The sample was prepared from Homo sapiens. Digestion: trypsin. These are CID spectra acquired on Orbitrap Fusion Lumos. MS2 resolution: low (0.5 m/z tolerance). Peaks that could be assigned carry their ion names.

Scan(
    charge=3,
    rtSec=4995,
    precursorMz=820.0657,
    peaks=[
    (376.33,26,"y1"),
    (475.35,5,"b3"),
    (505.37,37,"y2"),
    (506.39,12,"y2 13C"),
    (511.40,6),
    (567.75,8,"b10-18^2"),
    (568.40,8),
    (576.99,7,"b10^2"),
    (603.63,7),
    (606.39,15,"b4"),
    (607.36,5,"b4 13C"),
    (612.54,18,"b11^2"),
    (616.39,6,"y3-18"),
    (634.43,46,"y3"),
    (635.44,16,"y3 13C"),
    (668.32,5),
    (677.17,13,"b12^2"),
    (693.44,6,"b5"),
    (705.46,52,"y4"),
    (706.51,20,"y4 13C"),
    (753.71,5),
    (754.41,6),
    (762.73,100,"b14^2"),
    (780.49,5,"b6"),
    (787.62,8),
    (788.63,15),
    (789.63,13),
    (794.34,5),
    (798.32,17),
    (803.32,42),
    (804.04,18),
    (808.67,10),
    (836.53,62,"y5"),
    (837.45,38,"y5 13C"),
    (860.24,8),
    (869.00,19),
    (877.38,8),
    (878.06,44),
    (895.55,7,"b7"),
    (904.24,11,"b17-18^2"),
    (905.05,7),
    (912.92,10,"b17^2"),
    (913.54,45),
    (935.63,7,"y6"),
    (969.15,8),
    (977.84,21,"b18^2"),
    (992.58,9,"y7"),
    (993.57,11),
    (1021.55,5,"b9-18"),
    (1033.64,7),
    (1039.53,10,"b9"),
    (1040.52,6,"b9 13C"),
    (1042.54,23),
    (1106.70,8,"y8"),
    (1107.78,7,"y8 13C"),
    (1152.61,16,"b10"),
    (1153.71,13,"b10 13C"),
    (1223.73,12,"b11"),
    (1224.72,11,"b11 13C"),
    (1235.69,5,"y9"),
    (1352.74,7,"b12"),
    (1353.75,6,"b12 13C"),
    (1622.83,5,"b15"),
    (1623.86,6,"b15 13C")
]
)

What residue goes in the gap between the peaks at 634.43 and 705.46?
The peaks are 71.03 apart, matching alanine (A) with residue mass 71.04.

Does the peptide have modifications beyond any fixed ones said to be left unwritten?
Yes, report a TMT 6/10/11-plex tag on the N-terminus and a TMT 6/10/11-plex tag on K20.

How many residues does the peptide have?
Residue count: 20.

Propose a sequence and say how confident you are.
[+229.1629]-SSAMSSDGSLAENGVMAEEK[+229.1629]
How sure: 0.99

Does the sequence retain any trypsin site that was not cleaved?
Missed sites: 0.

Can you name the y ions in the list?
y1, y2, y3, y4, y5, y6, y7, y8 and y9.

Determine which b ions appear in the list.
b3, b4, b5, b6, b7, b9, b10, b11, b12, b14, b15, b17 and b18.

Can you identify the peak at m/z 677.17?
The m/z 677.17 peak is b12^2, meaning the first 12 residues (SSAMSSDGSLAE), charge 2+.